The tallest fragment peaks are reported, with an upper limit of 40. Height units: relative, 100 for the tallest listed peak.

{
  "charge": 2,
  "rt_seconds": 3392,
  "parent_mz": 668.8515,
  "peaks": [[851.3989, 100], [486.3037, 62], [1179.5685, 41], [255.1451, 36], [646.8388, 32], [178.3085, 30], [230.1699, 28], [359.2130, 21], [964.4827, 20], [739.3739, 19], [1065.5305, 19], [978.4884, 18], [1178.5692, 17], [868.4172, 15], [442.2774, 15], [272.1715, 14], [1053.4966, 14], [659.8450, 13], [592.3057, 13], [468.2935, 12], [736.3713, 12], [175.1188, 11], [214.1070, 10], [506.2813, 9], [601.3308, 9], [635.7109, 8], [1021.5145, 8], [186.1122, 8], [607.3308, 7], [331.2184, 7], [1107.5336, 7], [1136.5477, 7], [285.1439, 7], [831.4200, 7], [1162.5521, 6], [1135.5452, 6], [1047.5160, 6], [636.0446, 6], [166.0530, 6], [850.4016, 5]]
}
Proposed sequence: [+229.1629]-EFTEDLTPR, confident
Calculated monoisotopic mass: 1335.6873 Da; Precursor mass error: +0.8 ppm; Matched intensity: 60%; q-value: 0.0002; Observed mass: 1335.688 Da; Order not fixed by the main ion series: none
Marked peaks: y(1) at 175.1188 | tag ion at 230.1699 | y(2)-NH3 at 255.1451 | y(2) at 272.1715 | a(1) at 331.2184 | b(1) at 359.2130 | y(4)-H2O at 468.2935 | y(4) at 486.3037 | b(2) at 506.2813 | y(5) at 601.3308 | b(3) at 607.3308 | precursor-H2O^2+ at 659.8450 | b(4) at 736.3713 | y(7) at 831.4200 | b(5) at 851.3989 | b(6) at 964.4827 | y(8) at 978.4884 | b(7)-H2O at 1047.5160 | b(7) at 1065.5305

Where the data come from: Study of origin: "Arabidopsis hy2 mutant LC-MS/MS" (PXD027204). Sample species: Arabidopsis thaliana. The study asks how the phytochromobilin synthase gene HY2 takes part in the salt stress response of Arabidopsis. Seedlings of wild type (Col-4) and the hy2 mutant were treated with 200 mM NaCl or water (mock) for 5 h. Proteins were compared by TMT6-labelled quantitative proteomics with peptide pre-fractionation. Sample conditions: strain: Col-4; material: seedlings; genotype: wild type; medium: half-strength Murashige and Skoog, 1% sucrose, agar; fraction: 5. Digestion enzyme: trypsin. Setup: Orbitrap Fusion Lumos, HCD.